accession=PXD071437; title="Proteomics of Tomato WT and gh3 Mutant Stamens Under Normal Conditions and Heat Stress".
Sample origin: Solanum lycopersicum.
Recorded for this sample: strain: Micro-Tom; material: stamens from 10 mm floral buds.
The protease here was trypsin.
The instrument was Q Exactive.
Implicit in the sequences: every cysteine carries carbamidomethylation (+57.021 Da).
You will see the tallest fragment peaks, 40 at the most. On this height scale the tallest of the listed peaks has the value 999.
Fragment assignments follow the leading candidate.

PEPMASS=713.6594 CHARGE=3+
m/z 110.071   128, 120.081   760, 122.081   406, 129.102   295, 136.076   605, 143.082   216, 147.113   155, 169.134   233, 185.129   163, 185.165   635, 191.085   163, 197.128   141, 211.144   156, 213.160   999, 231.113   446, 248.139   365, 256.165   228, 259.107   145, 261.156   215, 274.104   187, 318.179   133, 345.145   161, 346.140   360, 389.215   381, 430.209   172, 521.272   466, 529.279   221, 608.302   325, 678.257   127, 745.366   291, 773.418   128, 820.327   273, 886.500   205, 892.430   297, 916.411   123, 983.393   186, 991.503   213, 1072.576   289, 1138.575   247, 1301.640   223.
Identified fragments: 110.071 = Imm-H | 120.081 = Imm-F | 129.102 = y1-18 | 136.076 = Imm-Y | 143.082 = int AA | 147.113 = y1 | 248.139 = a2 | 259.107 = b2-17 | 261.156 = y2 | 274.104 = int SDA | 346.140 = b3-17 | 521.272 = y4 | 608.302 = y5 | 678.257 = b6-18 | 745.366 = y6 | 820.327 = b8-18 | 892.430 = y7 | 983.393 = b9-18 | 991.503 = y8 | 1138.575 = y9 | 1301.640 = y10
Peptide call: QFSMSDAAYFVFHSPYNK
Probability correct: 0.99
Molecular formula: C100H135N23O28S; Backbone bonds with an ion: 9 of 17; From protein: Hydroxymethylglutaryl-CoA synthase (HMGS1, A0A3Q7IPS6); Order taken from the database: Q1-A8, P15-Y16